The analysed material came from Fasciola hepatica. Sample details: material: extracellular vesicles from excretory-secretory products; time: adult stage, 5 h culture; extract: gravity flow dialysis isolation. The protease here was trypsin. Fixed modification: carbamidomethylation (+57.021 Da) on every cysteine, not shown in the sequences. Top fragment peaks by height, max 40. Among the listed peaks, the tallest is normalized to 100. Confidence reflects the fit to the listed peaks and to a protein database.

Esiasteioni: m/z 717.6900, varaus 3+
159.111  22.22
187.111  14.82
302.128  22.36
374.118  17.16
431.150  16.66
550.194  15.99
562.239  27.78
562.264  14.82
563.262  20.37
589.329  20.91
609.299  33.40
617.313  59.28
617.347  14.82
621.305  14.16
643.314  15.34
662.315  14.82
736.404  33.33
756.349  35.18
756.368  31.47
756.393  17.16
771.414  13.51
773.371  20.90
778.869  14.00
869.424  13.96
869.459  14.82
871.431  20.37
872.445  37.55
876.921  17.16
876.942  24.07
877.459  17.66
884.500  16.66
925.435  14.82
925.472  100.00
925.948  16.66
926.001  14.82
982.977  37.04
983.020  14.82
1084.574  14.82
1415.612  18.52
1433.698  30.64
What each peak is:
159.111,a2
187.111,b2
609.299,y5
617.313,y16+++
756.368,y6
778.869,y13++
869.459,y7
876.942,y15++
925.472,y16++
982.977,y17++
Possible sequences:
#1 SVDPPVGCNKDLLFGFETR: fairly confident, 90%
Elemental formula: C95H147N25O30S | Calculated mass: 2150.0466 Da | Intensity explained: 38% | Cleavages seen: 7 of 18 | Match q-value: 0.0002 | Protein: Pleckstrin domain-containing family B member 2 (D915_010555, A0A4E0R9L7) | Position in protein: 25-43